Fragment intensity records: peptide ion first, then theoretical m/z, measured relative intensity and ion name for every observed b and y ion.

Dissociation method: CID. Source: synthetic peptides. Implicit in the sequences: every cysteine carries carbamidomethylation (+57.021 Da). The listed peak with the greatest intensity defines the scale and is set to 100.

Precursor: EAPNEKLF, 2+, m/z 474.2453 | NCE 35
166.086	19	y_1
201.087	3	b_2
279.170	3	y_2
374.205	100	y_6++
391.706	4	b_7++
407.265	18	y_3
409.724	1	y_7++
536.308	3	y_4
650.351	2	y_5
747.404	15	y_6
782.404	6	b_7

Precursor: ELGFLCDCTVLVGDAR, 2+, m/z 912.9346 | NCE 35
300.155	2	b_3
361.183	5	y_3
415.740	2	y_8++
418.204	82	y_4
447.224	8	b_4
495.755	2	y_9++
517.273	46	y_5
553.269	2	y_10++
560.308	9	b_5
630.357	91	y_6
633.284	4	y_11++
689.826	20	y_12++
720.339	8	b_6
729.425	24	y_7
763.361	17	y_13++
791.871	20	y_14++
830.473	21	y_8
835.365	8	b_7
848.413	19	y_15++
990.504	29	y_9
995.396	7	b_8
1096.444	9	b_9
1105.531	57	y_10
1195.512	27	b_10
1265.561	100	y_11
1308.596	18	b_11
1378.645	56	y_12
1407.665	55	b_12
1464.686	6	b_13
1525.714	3	y_13
1579.713	12	b_14
1582.735	6	y_14
1650.750	7	b_15

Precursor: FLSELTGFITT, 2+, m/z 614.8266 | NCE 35
221.113	25	y_2
261.160	10	b_2
334.197	20	y_3
348.192	10	b_3
477.234	20	b_4
481.266	15	y_4
538.287	65	y_5
590.318	95	b_5
639.335	100	y_6
691.366	85	b_6
748.388	10	b_7
752.419	25	y_7
881.461	10	y_8
895.456	60	b_8
1008.540	90	b_9
1109.588	30	b_10

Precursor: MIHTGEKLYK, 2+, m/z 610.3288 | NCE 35
245.132	3	b_2
310.176	11	y_2
335.155	1	b_6++
340.703	1	y_5++
369.213	1	y_6++
382.191	22	b_3
399.202	2	b_7++
419.737	2	y_7++
423.260	6	y_3
455.744	3	b_8++
483.238	9	b_4
488.267	100	y_8++
537.276	13	b_9++
540.260	3	b_5
544.809	13	y_9++
551.355	12	y_4
669.302	9	b_6
680.398	3	y_5
737.419	26	y_6
797.397	6	b_7
838.467	42	y_7
910.482	8	b_8
975.526	20	y_8
1073.545	24	b_9
1088.610	2	y_9

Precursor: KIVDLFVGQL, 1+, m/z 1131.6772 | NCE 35
341.255	1	b_3
416.250	2	y_4
456.282	6	b_4
563.319	2	y_5
569.366	12	b_5
676.403	11	y_6
716.434	38	b_6
791.430	2	y_7
815.503	100	b_7
872.524	30	b_8
890.498	2	y_8
1000.583	95	b_9
1003.582	2	y_9

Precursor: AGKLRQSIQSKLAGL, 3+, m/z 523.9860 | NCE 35
185.626	3	b_4++
189.123	4	y_2
257.161	3	b_3
260.160	3	y_3
263.677	2	b_5++
327.706	5	b_6++
358.719	2	y_7++
370.245	9	b_4
371.222	10	b_7++
373.245	4	y_4
415.261	3	y_8++
427.764	36	b_8++
458.777	23	y_9++
491.793	17	b_9++
501.340	14	y_5
535.309	4	b_10++
588.372	27	y_6
599.357	14	b_11++
600.857	43	y_11++
654.405	6	b_6
655.899	32	b_12++
657.399	100	y_12++
691.417	26	b_13++
716.430	31	y_7
719.928	19	b_14++
721.446	20	y_13++
741.437	6	b_7
749.957	12	y_14++
829.514	5	y_8
854.521	7	b_8
916.546	8	y_9
982.579	1	b_9

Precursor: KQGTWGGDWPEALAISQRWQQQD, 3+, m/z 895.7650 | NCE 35
262.103	3	y_2
390.162	6	y_3
415.230	2	b_4
494.733	2	y_7++
518.221	6	y_4
538.249	4	y_8++
557.259	3	b_10++
594.791	8	y_9++
601.309	4	b_5
621.781	3	b_11++
630.310	8	y_10++
657.299	4	b_12++
658.331	1	b_6
686.852	6	y_11++
704.300	20	y_5
713.841	12	b_13++
715.352	3	b_7
722.371	5	y_12++
749.360	23	b_14++
786.892	7	y_13++
805.902	25	b_15++
830.379	22	b_8
835.418	8	y_14++
849.418	48	b_16++
860.401	19	y_6
913.447	4	b_17++
928.458	4	y_15++
988.460	28	y_7
991.498	50	b_18++
1014.482	2	y_17++
1016.458	18	b_9
1042.993	5	y_18++
1075.492	27	y_8
1084.537	57	b_19++
1113.511	4	b_10
1136.032	3	y_19++
1148.567	100	b_20++
1186.556	3	y_20++
1188.576	10	y_9
1212.596	71	b_21++
1215.067	2	y_21++
1242.554	4	b_11
1259.613	9	y_10
1276.625	3	b_22++
1279.096	11	y_22++
1313.591	4	b_12
1372.697	1	y_11
1426.675	3	b_13
1497.712	3	b_14

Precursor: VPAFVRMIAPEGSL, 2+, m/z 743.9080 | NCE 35
415.234	4	b_4
502.251	68	y_5
514.302	2	b_5
573.288	46	y_6
606.334	8	b_11++
634.845	6	b_12++
670.404	5	b_6
678.361	12	b_13++
686.372	3	y_7
694.374	10	y_13++
801.444	2	b_7
817.412	2	y_8
914.528	58	b_8
973.514	6	y_9
985.565	100	b_9
1072.582	5	y_10
1211.661	3	b_11
1219.650	3	y_11
1268.682	2	b_12
1290.688	3	y_12

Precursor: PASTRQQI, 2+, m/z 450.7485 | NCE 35
132.102	5	y_1
169.097	21	b_2
256.129	7	b_3
257.143	3	b_5++
260.160	15	y_2
321.172	13	b_6++
323.188	1	y_5++
357.177	4	b_4
366.704	22	y_6++
385.201	100	b_7++
388.219	30	y_3
402.222	4	y_7++
513.278	9	b_5
544.320	13	y_4
641.337	35	b_6
645.368	14	y_5
732.400	76	y_6
769.395	14	b_7
803.437	20	y_7

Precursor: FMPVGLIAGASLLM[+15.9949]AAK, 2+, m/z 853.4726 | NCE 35
289.187	3	y_3
436.222	7	y_4
475.237	2	b_4
532.259	2	b_5
549.307	8	y_5
645.343	12	b_6
662.391	8	y_6
714.418	100	y_15++
749.423	22	y_7
758.427	24	b_7
779.938	2	y_16++
820.460	13	y_8
829.464	41	b_8
877.481	57	y_9
886.486	8	b_9
948.518	43	y_10
957.523	15	b_10
1044.555	6	b_11
1061.602	21	y_11
1157.639	3	b_12
1174.686	5	y_12
1231.708	10	y_13
1270.723	10	b_13
1417.758	5	b_14
1427.829	6	y_15
1488.795	2	b_15
1559.832	7	b_16